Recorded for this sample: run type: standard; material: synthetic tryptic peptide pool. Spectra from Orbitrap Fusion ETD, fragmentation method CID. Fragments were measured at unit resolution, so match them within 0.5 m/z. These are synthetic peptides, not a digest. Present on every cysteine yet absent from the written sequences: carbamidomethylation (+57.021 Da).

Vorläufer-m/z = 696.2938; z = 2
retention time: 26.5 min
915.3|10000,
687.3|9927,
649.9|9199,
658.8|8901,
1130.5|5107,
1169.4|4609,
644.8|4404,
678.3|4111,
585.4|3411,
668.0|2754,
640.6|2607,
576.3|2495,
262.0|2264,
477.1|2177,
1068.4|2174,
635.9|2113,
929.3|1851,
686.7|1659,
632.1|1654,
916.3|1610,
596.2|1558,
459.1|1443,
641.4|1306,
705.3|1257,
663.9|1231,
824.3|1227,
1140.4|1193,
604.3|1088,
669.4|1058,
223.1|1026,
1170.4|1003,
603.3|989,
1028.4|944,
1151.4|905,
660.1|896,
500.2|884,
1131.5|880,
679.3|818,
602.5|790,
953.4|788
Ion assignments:
223.1	y2 +FG
705.3	y6
915.3	y8 +PL
1130.5	y10 +SQ
262.0	b2 +TC
477.1	b4 +SQ
824.3	b7 +PLH
953.4	b8 +E
1068.4	b9 +D
1169.4	b10 +T
585.4	b10²⁺
658.8	b11²⁺ +F
459.1	b4-H2O
1151.4	b10-H2O
687.3	p-H2O²⁺
916.3	y8 13C
1131.5	y10 13C
1170.4	b10 13C
Peptide: TCSQPLHEDTFG
Assignment confidence: highly likely, 90%
Elemental formula: C58H86N16O22S | Theoretical neutral mass: 1390.5823 Da | Precursor mass error: -6.7 ppm | Matched intensity: 56% | Measured neutral mass: 1390.573 Da | Residues the ladder does not order: T1-C2, S3-Q4, P5-L6